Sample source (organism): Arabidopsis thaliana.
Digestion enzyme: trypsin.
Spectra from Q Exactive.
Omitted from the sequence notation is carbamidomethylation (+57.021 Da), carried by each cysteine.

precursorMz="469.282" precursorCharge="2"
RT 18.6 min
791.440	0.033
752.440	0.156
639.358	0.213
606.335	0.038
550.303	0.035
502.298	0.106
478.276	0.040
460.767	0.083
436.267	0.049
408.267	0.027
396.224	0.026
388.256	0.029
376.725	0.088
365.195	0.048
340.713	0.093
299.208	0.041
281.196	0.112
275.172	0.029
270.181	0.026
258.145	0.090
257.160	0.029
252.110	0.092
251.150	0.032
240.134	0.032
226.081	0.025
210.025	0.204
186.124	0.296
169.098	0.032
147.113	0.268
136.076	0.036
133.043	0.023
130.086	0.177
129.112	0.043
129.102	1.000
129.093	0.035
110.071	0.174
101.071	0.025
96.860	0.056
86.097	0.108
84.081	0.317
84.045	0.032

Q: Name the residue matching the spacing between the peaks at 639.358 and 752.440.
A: They sit 113.082 apart, and that matches leucine or isoleucine (L/I) (residue mass 113.084).

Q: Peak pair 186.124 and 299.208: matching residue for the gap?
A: Peak-to-peak difference 113.084; matches leucine or isoleucine (L/I), residue mass 113.084.

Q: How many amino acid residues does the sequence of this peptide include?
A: 8 residues in total.

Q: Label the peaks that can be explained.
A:
y1 +K 147.113
y2 +Q 275.172
y3 +L 388.256
y4 +N 502.298
y5 +H 639.358
y6 +L 752.440
y6²⁺ 376.725
b2 +GK 186.124
b3 +L 299.208
b4 +H 436.267
y1-H2O 129.102
y1-NH3 130.086
y2-H2O 257.160
y2-NH3 258.145
b2-NH3 169.098
b3-H2O 281.196
p-NH3²⁺ 460.767
internal-LH 251.150
internal-HN 252.110
internal-LHN 365.195
internal-LHNL 478.276
immonium Q-NH3 84.045
immonium K-NH3 84.081
immonium L/I 86.097
immonium Q 101.071
immonium H 110.071

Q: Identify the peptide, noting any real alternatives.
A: GKLHNLQK - almost certain, 99%

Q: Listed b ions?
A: b2, b3 and b4.

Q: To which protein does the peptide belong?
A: CREG-like beta-barrel domain-containing protein (AN1_LOCUS4265, A0A654EI43), residues 385 to 392 (other genes whose proteins hold it: 1).

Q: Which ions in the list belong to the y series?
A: y1, y2, y3, y4, y5 and y6.